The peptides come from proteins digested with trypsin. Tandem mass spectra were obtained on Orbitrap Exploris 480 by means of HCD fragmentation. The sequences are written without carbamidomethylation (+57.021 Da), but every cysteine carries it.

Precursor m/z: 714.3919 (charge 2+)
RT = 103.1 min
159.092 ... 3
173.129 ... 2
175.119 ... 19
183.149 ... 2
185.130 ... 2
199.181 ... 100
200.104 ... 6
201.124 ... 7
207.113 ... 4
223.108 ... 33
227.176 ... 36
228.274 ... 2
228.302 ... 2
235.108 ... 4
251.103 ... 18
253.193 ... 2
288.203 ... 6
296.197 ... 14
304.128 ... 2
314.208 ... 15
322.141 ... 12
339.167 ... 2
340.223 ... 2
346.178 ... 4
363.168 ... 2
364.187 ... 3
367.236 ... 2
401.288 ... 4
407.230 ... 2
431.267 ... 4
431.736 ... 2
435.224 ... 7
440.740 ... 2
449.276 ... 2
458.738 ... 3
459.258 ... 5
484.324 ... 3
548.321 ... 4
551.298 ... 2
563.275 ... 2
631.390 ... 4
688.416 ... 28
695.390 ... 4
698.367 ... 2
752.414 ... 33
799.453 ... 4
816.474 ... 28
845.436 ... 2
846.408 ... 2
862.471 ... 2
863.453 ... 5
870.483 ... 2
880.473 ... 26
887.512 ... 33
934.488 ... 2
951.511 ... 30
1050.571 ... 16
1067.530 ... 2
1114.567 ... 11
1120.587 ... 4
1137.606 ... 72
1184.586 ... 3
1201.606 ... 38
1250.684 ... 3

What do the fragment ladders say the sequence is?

Converting the precursor at m/z 714.3919 (2+) to neutral mass gives 1426.769 Da.

From a start of water plus a proton (19.018), the y ions read from the C-terminal end:
y1 175.119: +156.101 = R
y2 288.203: +113.084 = L/I
y3 401.288: +113.085 = L/I
y4 548.321: +147.033 = M(+15.99)
y5 695.390: +147.069 = F
y6 752.414: +57.024 = G
y8 951.511: +199.097 = tentatively A + Q, order unknown
y9 1114.567: +163.056 = Y
y10 1201.606: +87.039 = S
What is left from the last y ion to MH+: 226.17 = perhaps L/I + L/I

b series, N-terminal residue first, counted from a proton (1.007):
b2 227.176: +226.169 = perhaps L/I + L/I
b3 314.208: +87.032 = S

Putting the steps together: [226.169 Da]SY[199.097 Da]GFM[Oxidation]LLR. This is not a full sequence. Leu and Ile weigh the same, so both are written L.

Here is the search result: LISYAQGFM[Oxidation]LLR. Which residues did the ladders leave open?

- LI: calculated 226.168, observed 226.169
- AQ: calculated 199.096, observed 199.097
Total: 1426.764 Da calculated, 1426.769 Da from the precursor.

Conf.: confident
Peak identities:
  175.119 y1
  288.203 y2
  401.288 y3
  548.321 y4
  695.390 y5
  752.414 y6
  440.740 y7²⁺
  951.511 y8
  1114.567 y9
  1201.606 y10
  227.176 b2
  314.208 b3
  484.324 y4-CH4SO
  631.390 y5-CH4SO
  688.416 y6-CH4SO
  816.474 y7-CH4SO
  863.453 y7-NH3
  887.512 y8-CH4SO
  934.488 y8-NH3
  1050.571 y9-CH4SO
  1137.606 y10-CH4SO
  1184.586 y10-NH3
  1250.684 y11-CH4SO
  296.197 b3-H2O
  459.258 b4-H2O
  199.181 a2
  173.129 int(IS-CO)
  200.104 int(AQ)
  201.124 int(IS)
  207.113 int(YA-CO)
  223.108 int(SY-CO)
  235.108 int(YA)
  251.103 int(SY)
  304.128 int(SYA-H2O)
  322.141 int(SYA)
  346.178 int(ISY-H2O)
  363.168 int(YAQ)
  364.187 int(ISY)
  435.224 int(ISYA)